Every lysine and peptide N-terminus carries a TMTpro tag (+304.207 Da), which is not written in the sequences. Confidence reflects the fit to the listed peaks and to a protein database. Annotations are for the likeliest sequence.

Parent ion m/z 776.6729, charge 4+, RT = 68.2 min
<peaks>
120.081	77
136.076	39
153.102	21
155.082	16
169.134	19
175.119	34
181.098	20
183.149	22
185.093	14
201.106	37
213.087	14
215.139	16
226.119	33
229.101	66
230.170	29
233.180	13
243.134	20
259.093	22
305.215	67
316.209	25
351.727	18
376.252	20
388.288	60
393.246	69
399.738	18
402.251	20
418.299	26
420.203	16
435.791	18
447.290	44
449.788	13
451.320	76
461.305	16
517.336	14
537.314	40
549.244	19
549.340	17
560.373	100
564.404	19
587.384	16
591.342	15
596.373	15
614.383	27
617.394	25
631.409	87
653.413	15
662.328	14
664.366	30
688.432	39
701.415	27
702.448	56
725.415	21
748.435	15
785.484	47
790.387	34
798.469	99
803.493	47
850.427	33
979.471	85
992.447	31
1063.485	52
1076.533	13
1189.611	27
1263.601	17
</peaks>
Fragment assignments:
  560.37 b3
  631.41 b4
  305.22 intact tag
  702.45 b5
  1063.49 y9
  785.48 b6-H2O
  803.49 b6
  447.29 b2
  136.08 Imm-Y
  790.39 y6
  175.12 y1
  992.45 y8
  725.42 internal EYK
  376.25 b1
  549.24 y4
  1263.60 y11
  420.20 y3
  662.33 y5
Proposed peptides: {"AALAATLEEYKATVASDQIEMNR": "99%"}
Formula: C122[13C]14H225N31[15N]4O44S | Calculated monoisotopic mass: 3102.6516 Da | Mass error: +3.5 ppm | Backbone bonds with an ion: 14 of 22 | Protein match: Cytospin-A (SPECC1L, Q69YQ0) | Protein positions: 556-578 | Species: Homo sapiens | Neutral mass: 3102.662 Da | Order not shown by the fragments: L7-A12, T13-V14, S16-D17, M21-N22

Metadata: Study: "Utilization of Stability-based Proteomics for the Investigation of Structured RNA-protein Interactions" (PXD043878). Organism of origin: Homo sapiens. The sample: strain: LNCaP; material: nuclear lysate. Digested with trypsin. Recorded with HCD fragmentation (instrument: Orbitrap Exploris 480).